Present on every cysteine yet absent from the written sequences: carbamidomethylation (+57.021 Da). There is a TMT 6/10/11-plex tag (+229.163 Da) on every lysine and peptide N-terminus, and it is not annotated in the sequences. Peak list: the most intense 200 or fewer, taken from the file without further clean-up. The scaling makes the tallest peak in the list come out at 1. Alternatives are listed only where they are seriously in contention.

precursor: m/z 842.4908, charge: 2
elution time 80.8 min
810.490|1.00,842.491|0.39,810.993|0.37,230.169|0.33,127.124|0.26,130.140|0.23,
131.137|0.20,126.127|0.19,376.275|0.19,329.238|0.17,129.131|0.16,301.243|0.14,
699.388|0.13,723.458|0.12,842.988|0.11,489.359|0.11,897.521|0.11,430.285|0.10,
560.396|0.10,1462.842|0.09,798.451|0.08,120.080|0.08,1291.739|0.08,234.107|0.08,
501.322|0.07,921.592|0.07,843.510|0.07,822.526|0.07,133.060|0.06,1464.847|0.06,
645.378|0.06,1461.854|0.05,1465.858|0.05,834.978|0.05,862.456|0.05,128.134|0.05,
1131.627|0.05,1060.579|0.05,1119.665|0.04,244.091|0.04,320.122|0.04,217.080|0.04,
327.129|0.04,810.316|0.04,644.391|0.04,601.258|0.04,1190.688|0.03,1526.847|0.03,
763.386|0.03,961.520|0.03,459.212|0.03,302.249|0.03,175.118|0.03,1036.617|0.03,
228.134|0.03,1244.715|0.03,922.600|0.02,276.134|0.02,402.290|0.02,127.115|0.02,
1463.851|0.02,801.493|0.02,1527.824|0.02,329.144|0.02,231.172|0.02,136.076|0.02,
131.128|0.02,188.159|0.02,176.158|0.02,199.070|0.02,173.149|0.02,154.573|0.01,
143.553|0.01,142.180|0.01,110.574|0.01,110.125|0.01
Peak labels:
376.28,y1
489.36,y2
560.40,y3
723.46,y4
822.53,y5
921.59,y6
1036.62,y7
329.24,b1
430.29,b2
501.32,b3
763.39,b5
862.46,b6
961.52,b7
1119.67,y8-CH4SO
1190.69,y9-CH4SO
1291.74,y10-CH4SO
699.39,b5-CH4SO
798.45,b6-CH4SO
897.52,b7-CH4SO
1060.58,b8-CH4SO
1131.63,b9-CH4SO
301.24,a1
402.29,a2
810.49,p-CH4SO++
842.49,p++
136.08,imm. Y
230.17,whole tag
126.13,reporter ion
127.12,reporter ion
128.13,reporter ion
129.13,reporter ion
130.14,reporter ion
131.14,reporter ion
231.17,whole tag iso1
302.25,a1 iso1
810.99,p-CH4SO++ iso1
842.99,p++ iso1
922.60,y6 iso1
Proposed peptide: VTAM(ox)DVVYALK (0.99)
Modified residues: oxidation on M4
Chemical formula: C71[13C]8H132N14[15N]2O21S
Calculated monoisotopic mass: 1682.9683 Da
Intensity explained: 79%
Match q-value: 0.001
Measured neutral mass: 1682.967 Da
Order not shown by the fragments: none

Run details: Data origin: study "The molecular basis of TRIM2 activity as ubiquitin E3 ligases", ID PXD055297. Organisms in this study: Homo sapiens and Mus musculus. Sample conditions: method: TMT isobaric labelling, high pH reversed-phase fractionation, nanoLC-MS/MS DDA; fraction: fraction 7. The enzyme used for digestion was trypsin. Fragmentation mode: HCD.